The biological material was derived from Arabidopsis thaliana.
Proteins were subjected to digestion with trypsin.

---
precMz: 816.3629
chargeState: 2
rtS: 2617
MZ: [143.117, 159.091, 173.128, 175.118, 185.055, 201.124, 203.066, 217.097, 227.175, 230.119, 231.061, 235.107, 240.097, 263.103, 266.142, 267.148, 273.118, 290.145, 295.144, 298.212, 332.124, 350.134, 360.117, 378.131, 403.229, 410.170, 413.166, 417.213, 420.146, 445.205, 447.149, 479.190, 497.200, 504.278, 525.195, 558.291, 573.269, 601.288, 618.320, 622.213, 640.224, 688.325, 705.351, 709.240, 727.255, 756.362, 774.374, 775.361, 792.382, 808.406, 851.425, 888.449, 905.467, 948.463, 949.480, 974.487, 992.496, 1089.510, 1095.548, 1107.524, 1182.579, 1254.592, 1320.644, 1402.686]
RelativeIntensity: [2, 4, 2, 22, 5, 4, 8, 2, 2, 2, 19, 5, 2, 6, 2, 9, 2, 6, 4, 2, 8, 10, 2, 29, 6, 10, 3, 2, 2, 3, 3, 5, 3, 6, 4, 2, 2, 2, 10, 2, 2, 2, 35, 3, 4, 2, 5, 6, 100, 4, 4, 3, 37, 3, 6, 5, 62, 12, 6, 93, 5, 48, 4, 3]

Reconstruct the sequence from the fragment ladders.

The precursor m/z of 816.3629 at charge 2+ translates to a neutral mass of 1630.711 Da.

y ions in order from the C-terminus, measured from water plus a proton (19.018):
y1 175.118: +156.100 = R
y2 290.145: +115.027 = D
y3 403.229: +113.084 = L/I
y4 504.278: +101.049 = T
y5 618.320: +114.042 = N
y6 705.351: +87.031 = S
y7 792.382: +87.031 = S
y8 905.467: +113.085 = L/I
y9 992.496: +87.029 = S
y10 1107.524: +115.028 = D
y11 1254.592: +147.068 = F
From: last y ion; to: whole peptide (MH+); difference: 377.13 = a gap that this step does not resolve

From a start of one proton (1.007), the b ions read from the N-terminal end:
b2 231.061: +230.054 = maybe D + D
b3 378.131: +147.070 = F
b4 525.195: +147.064 = F
b5 640.224: +115.029 = D
b6 727.255: +87.031 = S

Together the steps give [230.054]FFDSLSSNTLDR, with each open stretch written as its mass. I and L are not distinguished.

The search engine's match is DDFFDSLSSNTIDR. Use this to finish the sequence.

Gap 230.054 -> DD (230.054)
Its calculated mass is 1630.711 Da, and the precursor gives 1630.711.

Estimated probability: 0.99
Interpreted peaks:
| m/z | ion |
|---|---|
| 175.118 | y1 |
| 290.145 | y2 |
| 403.229 | y3 |
| 504.278 | y4 |
| 618.320 | y5 |
| 705.351 | y6 |
| 792.382 | y7 |
| 905.467 | y8 |
| 992.496 | y9 |
| 1107.524 | y10 |
| 1254.592 | y11 |
| 231.061 | b2 |
| 378.131 | b3 |
| 525.195 | b4 |
| 640.224 | b5 |
| 727.255 | b6 |
| 273.118 | y2-NH3 |
| 601.288 | y5-NH3 |
| 688.325 | y6-NH3 |
| 774.374 | y7-H2O |
| 775.361 | y7-NH3 |
| 974.487 | y9-H2O |
| 1089.510 | y10-H2O |
| 360.117 | b3-H2O |
| 622.213 | b5-H2O |
| 709.240 | b6-H2O |
| 203.066 | a2 |
| 350.134 | a3 |
| 497.200 | a4 |
| 173.128 | int(SL-CO) |
| 201.124 | int(SL) |
| 235.107 | int(DF-CO) |
| 263.103 | int(DF) |
| 267.148 | int(FF-CO) |
| 295.144 | int(FF) |
| 410.170 | int(DFF) |